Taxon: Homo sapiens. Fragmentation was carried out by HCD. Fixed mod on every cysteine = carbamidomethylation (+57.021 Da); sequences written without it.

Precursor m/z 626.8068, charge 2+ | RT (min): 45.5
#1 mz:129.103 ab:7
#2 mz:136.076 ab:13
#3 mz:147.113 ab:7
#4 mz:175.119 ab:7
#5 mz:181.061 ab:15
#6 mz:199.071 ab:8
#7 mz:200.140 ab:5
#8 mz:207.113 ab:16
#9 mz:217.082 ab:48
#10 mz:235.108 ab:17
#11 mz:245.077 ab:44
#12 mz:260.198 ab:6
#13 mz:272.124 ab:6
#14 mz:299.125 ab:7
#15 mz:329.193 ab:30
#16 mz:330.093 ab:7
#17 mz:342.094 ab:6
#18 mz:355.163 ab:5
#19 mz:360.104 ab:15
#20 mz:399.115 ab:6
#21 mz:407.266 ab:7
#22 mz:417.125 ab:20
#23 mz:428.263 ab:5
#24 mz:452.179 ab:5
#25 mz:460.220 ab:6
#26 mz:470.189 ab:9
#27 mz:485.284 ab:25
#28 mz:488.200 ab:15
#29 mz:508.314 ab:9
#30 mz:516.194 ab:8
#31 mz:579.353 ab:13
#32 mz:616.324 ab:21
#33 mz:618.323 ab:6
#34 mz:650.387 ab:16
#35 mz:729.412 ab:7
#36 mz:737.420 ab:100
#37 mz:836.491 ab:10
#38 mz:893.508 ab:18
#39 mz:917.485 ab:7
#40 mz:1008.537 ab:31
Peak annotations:
129.103 y1-H2O
147.113 y1
217.082 a2
245.077 b2
260.198 y2
272.124 internal DGV
342.094 b3-H2O
360.104 b3
399.115 b4-H2O
407.266 y3
417.125 b4
488.200 a5
508.314 y4
516.194 b5
579.353 y5
650.387 y6
737.420 y7
836.491 y8
893.508 y9
1008.537 y10
Potential peptides:
* DEDGVSAATFLK: 0.99
PTMs: none; Chemical formula: C54H85N13O21; Mass error: +0.6 ppm; Intensity explained: 64%; Bond coverage: 10 of 11; Neutral mass: 1251.599 Da; Order taken from the database: D1-E2